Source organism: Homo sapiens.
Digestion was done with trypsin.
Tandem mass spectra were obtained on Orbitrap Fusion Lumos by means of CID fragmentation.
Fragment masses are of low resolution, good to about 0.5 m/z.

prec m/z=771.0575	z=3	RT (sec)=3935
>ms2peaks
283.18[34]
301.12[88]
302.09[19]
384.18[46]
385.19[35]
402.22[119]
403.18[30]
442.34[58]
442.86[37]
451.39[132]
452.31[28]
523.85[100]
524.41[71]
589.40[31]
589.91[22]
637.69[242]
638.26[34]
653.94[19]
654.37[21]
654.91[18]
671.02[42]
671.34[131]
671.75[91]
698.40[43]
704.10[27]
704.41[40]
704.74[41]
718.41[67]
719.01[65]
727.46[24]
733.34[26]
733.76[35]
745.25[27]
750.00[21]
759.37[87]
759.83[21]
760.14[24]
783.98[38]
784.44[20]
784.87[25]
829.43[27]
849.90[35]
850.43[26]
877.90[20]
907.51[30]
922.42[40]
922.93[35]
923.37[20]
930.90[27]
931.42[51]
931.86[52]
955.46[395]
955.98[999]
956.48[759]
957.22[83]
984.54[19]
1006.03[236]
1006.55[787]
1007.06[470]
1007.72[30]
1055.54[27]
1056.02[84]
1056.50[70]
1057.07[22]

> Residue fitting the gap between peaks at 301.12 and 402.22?
The spacing comes out at 101.10. That corresponds to threonine (T), residue mass 101.05.

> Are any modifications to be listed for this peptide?
Yes, it has a TMTpro tag on K13 and a TMTpro tag on K14.

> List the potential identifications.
{"NSVTPDMMEEMYK[+304.2071]K[+304.2071]": 0.99}

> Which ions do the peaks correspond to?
[(283.18, "b3-H2O"), (301.12, "b3"), (384.18, "b4-H2O"), (402.22, "b4"), (403.18, "b4 isotope"), (451.39, "y1"), (452.31, "y1 isotope"), (523.85, "y3^2"), (637.69, "y10^3"), (671.34, "y11^3"), (745.25, "b7"), (783.98, "y7^2"), (930.90, "b13^2"), (955.98, "y10^2"), (1006.03, "y11^2"), (1056.02, "y12^2")]

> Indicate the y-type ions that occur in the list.
y1, y3, y7, y10, y11 and y12.

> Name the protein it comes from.
Large ribosomal subunit protein uL18 (RPL5, P46777), residues 229 to 242.

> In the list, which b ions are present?
b3, b4, b7 and b13.

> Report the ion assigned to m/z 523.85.
The peak at m/z 523.85 comes from y3^2, that is, the last 3 residues (YKK), charge 2+.